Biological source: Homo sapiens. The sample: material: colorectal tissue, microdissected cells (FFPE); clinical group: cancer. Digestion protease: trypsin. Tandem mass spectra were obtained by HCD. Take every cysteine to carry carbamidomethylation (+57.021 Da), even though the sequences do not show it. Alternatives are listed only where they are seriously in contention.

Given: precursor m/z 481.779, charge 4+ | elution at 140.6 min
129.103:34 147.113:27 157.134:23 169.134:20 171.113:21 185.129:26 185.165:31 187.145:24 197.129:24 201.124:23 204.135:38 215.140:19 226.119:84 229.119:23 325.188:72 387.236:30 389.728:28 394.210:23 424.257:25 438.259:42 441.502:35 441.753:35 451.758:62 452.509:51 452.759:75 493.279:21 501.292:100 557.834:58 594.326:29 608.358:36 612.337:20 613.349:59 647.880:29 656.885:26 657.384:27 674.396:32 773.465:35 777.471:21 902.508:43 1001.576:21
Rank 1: VPQVSTPTLVEVSRNLGK (secure, 98%)
Mods: none | Calculated monoisotopic mass: 1923.0789 Da | Share of listed intensity explained: 72%
Annotation:
129.103 34 y1-H2O
147.113 27 y1
157.134 23 n/a
169.134 20 a2
171.113 21 int(LG)
185.129 26 n/a
185.165 31 n/a
187.145 24 int(TL-CO)
197.129 24 b2
201.124 23 int(VE-CO)
204.135 38 y2
215.140 19 int(TL)
226.119 84 int(PQ)
229.119 23 int(VE)
325.188 72 b3
387.236 30 y7 2+
389.728 28 n/a
394.210 23 n/a
424.257 25 b4
438.259 42 y12 3+
441.502 35 n/a
441.753 35 n/a
451.758 62 y8 2+
452.509 51 n/a
452.759 75 n/a
493.279 21 b5-H2O
501.292 100 y9 2+
557.834 58 y10 2+
594.326 29 b6-H2O
608.358 36 y11 2+
612.337 20 b6
613.349 59 n/a
647.880 29 y12-H2O 2+
656.885 26 y12 2+
657.384 27 y12 2+ 13C
674.396 32 y6
773.465 35 y7
777.471 21 n/a
902.508 43 y8
1001.576 21 y9